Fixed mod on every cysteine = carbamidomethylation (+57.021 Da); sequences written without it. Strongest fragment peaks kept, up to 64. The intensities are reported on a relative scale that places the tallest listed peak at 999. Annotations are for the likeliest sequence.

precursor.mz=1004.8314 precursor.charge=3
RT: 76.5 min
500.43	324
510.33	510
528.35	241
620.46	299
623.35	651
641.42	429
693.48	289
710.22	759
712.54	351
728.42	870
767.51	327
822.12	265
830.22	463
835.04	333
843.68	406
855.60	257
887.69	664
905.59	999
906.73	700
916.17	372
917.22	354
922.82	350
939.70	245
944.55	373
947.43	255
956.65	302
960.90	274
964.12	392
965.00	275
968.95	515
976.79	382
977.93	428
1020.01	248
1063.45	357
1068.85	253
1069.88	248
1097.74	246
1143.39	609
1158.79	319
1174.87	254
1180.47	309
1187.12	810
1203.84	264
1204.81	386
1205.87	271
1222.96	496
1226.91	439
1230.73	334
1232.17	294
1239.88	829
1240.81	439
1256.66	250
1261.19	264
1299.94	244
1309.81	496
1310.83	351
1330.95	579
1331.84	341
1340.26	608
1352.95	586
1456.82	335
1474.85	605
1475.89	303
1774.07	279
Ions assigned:
y8+	939.70
y9+	1068.85
y11+	1239.88
y11++	620.46
y12+	1352.95
y14++	843.68
y20++	1143.39
b5+	528.35
b6+	641.42
b7+	728.42
b11+	1097.74
b14+	1474.85
b16+	1774.07
b16++	887.69
b17++	916.17
b22++	1226.91
b5-H2O+	510.33
b15-H2O++	822.12
y11+ iso1	1240.81
b14+ iso1	1475.89
Candidate sequences:
1) EGFGHLSPTGNTEFWLGNEKIHLISTQ - very high
Modified residues: none; Chemical formula: C136H202N36O42; Monoisotopic mass: 3011.4777 Da; Mass error: -1.8 ppm; Share of listed intensity explained: 34%; Cleavages seen: 12 of 26; Neutral mass: 3011.472 Da; Termini: one end was not made by the enzyme

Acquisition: This sample is of Ovis aries origin. Sample conditions: strain: Ile-de-France; material: granulosa cells from preovulatory follicles; fraction: gel band 1. Enzymatic digestion was performed using trypsin. The spectra were recorded on LTQ Orbitrap Velos. Fragment masses are of low resolution, good to about 0.5 m/z.